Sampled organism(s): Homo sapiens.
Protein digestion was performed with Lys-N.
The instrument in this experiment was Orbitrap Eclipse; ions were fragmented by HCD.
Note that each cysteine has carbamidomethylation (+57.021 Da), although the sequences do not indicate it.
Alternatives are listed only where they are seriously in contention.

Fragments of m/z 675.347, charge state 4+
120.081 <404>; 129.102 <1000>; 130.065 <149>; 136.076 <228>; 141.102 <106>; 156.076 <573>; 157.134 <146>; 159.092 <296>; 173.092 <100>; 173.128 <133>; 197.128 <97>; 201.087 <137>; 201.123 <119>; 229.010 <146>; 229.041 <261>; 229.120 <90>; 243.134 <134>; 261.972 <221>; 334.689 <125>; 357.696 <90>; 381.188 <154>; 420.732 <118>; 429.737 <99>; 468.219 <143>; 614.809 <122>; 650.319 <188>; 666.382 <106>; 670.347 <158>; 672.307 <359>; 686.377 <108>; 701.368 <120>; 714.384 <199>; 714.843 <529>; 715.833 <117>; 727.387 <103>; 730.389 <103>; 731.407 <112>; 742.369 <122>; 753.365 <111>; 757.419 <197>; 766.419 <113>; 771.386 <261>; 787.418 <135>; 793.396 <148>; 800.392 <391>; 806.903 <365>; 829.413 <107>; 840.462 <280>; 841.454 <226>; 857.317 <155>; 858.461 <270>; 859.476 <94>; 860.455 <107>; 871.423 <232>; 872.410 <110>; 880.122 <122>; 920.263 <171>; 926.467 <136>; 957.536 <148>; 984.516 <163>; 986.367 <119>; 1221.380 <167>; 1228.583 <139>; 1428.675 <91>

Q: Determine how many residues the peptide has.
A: Its length is 25 residues.

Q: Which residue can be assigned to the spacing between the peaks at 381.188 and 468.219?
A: The gap comes to 87.031. The residue that fits is serine (S), residue mass 87.032.

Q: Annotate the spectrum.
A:
y1 +H	156.076
y3 +PQ	381.188
y4 +S	468.219
y6 +GF	672.307
y7 +K	800.392
y9 +AI	984.516
y11 +DE	1228.583
y11^2	614.809
y12^2 +A	650.319
y13 +E	1428.675
y13^2	714.843
y14^2 +I	771.386
y15^2 +A	806.903
y16^2 +E	871.423
b6	686.377
b7 +A	757.419
b8 +T	858.461
b8^2	429.737
b9 +V	957.536
b15^2	793.396
b2-H2O^2	120.081
b6-H2O^2	334.689
b8-H2O	840.462
b8-NH3	841.454
b8-H2O^2	420.732
b14-NH3^2	727.387
AT internal	173.092
TV-CO internal	173.128
EA internal	201.087
TV internal	201.123
VE internal	229.120
IE internal	243.134

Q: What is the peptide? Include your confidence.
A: KQTLQSATVEAIEADEAIKGFSPQH (confidence 0.99)

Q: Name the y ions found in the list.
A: y1, y3, y4, y6, y7, y9, y11, y12, y13, y14, y15 and y16.

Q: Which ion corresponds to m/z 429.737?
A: Assignment for m/z 429.737: b8^2, i.e. the first 8 residues (KQTLQSAT), charge 2+.